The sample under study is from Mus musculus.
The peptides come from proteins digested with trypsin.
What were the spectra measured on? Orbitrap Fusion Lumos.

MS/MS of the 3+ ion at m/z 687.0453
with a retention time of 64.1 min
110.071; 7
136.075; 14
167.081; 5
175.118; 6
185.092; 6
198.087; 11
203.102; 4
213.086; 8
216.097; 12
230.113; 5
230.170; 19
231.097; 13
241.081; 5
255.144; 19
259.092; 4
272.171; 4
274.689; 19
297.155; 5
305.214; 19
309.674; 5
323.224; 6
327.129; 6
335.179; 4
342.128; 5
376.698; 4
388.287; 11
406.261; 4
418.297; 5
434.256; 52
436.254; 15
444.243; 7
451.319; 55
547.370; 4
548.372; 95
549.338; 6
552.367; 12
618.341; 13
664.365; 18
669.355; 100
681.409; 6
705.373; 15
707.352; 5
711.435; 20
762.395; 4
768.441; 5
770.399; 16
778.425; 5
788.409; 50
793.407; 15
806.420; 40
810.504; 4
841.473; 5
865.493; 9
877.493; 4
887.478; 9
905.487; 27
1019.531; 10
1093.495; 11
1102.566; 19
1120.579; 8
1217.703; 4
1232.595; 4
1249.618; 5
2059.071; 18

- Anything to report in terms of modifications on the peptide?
  Yes (a TMTpro tag on the N-terminus and a TMTpro tag on K13).

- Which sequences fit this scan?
  (tmtpro)-EPSSTVNTEVYPK(tmtpro)
Confidence: 99%
Competing matches: none in contention

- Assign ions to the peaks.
  548.372  y_2
451.319  y_1
434.256  b_1
788.409  b_5-H2O
806.420  b_5
905.487  b_6
711.435  y_3
305.214  intact tag
274.689  y_2++
1102.566  b_8-H2O
705.373  b_4
136.075  immonium Y
618.341  b_3
231.097  internal TE
216.097  internal NT
198.087  internal NT-H2O
1019.531  b_7
887.478  b_6-H2O
1120.579  b_8
213.086  internal TE-H2O
185.092  internal PS
167.081  internal PS-H2O
1249.618  b_9
778.425  a_5
203.102  internal TE-CO
810.504  y_4
406.261  a_1
877.493  a_6
1232.595  b_9-NH3

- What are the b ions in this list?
  b1, b3, b4, b5, b6, b7, b8 and b9.

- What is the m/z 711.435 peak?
  The ion at m/z 711.435 is y_3, corresponding to the last 3 residues (YPK), charge 1+.

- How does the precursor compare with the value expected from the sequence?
  m/z calculated: 687.0450. Resulting error: +0.5 ppm.